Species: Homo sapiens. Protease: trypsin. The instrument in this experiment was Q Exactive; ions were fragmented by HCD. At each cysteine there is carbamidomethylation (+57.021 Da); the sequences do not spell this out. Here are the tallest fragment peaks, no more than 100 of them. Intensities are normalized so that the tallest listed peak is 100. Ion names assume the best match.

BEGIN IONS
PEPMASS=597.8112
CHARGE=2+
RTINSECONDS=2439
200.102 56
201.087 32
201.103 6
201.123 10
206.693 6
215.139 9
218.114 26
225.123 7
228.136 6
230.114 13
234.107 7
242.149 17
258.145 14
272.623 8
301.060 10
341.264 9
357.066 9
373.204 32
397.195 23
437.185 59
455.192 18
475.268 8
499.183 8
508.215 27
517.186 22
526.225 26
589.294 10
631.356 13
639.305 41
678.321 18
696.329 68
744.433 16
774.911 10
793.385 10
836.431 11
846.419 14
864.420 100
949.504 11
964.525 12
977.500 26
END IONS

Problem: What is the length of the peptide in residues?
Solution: 12 amino acid residues.

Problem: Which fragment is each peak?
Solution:
* 218.11 = y2+ +QA
* 964.53 = y10+
* 455.19 = b4+
* 526.23 = b5+ +A
* 639.31 = b6+ +L
* 696.33 = b7+ +G
* 793.39 = b8+ +P
* 397.20 = b8++
* 864.42 = b9+ +A
* 977.50 = b10+ +L
* 200.10 = y2-H2O+
* 201.09 = y2-NH3+
* 508.22 = b5-H2O+
* 678.32 = b7-H2O+
* 846.42 = b9-H2O+
* 949.50 = a10+
* 589.29 = precursor-NH3++
* 242.15 = internal LQ

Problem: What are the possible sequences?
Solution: ETHSALGPALQA
Confidence: 0.99
Competing matches: none in contention

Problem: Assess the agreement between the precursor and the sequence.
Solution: Calculated m/z 597.8093 implies an error of +3.2 ppm.

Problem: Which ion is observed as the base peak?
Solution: Identity of m/z 864.420: b9+ - the first 9 residues (ETHSALGPA), charge 1+.

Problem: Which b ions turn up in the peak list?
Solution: b4, b5, b6, b7, b8, b9 and b10.